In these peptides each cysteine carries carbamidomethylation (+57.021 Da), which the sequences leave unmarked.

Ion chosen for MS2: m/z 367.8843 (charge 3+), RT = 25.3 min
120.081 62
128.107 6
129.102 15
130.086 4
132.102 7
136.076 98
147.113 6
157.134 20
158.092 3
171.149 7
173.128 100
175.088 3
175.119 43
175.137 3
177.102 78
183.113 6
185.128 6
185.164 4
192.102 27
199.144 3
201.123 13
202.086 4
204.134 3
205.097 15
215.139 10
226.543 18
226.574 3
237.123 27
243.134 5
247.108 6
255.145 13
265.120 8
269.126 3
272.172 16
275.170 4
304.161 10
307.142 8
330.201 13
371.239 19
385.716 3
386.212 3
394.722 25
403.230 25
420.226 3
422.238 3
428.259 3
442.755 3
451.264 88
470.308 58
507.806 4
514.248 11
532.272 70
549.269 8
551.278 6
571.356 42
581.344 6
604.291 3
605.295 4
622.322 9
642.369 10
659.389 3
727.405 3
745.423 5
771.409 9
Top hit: SIIEQTVRR (near certain)
Modifications: none; Formula: C46H84N16O15; Monoisotopic mass: 1100.6302 Da; Error: +0.8 ppm; Backbone bonds with an ion: 5 of 8; Protein's organism: Fervidobacterium pennivorans; Order not fixed by the main ion series: Q5-R8
Labelled peaks:
y1-17 158.09
a2 173.13
y1 175.12
b2-18 183.11
b2 201.12
y5^2 330.20
y6-18^2 385.72
y6-17^2 386.21
y6^2 394.72
y7-17^2 442.76
y7^2 451.26
y8^2 507.81
y5-17 642.37
y5 659.39
y6-17 771.41

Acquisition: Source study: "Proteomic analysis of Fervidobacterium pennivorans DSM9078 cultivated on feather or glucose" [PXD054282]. Sample origin: Fervidobacterium pennivorans DSM 9078. Digestion was done with trypsin. The experiment used Orbitrap Exploris 480 as its mass spectrometer.